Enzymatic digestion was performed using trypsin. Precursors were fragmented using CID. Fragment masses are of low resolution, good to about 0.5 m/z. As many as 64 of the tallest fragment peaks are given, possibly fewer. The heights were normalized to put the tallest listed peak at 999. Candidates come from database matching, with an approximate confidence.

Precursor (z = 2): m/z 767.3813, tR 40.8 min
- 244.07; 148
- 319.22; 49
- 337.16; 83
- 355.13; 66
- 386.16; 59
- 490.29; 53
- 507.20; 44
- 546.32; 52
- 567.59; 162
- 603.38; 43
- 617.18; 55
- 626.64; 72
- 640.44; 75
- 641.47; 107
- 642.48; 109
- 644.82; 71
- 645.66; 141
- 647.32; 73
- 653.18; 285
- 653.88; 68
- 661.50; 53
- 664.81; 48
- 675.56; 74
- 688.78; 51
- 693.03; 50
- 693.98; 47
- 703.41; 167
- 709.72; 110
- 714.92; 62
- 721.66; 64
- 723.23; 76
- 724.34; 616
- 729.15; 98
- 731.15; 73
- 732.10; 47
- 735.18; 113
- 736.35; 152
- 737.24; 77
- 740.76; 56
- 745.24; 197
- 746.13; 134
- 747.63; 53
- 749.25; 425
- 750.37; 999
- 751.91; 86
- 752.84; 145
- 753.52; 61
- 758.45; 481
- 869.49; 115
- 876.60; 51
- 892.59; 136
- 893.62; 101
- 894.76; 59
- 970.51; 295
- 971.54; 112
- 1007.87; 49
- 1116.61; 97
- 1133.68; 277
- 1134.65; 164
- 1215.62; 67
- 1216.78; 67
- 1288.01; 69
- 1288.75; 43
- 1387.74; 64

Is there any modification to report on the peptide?
No reportable modification.

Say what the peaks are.
y3 +TAK	319.22
y6 +SHV	642.48
y8 +VQ	869.49
y9 +T	970.51
y10 +Y	1133.68
y10++	567.59
y11++ +V	617.18
y12++ +G	645.66
b8	892.59
b10 +SH	1116.61
y7-NH3	753.52
b5-H2O	546.32
b6-H2O	647.32
a7	736.35
a12	1288.75
p-H2O++	758.45
y9 isotope	971.54
y10 isotope	1134.65

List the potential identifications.
- EDGVYTVQSHVTAK - high

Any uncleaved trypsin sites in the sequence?
No missed sites.

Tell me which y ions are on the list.
y3, y6, y8, y9, y10, y11 and y12.

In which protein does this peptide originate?
Uncharacterized protein YtkA (ytkA, P40768), residues 102 to 115.

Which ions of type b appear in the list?
b8 and b10.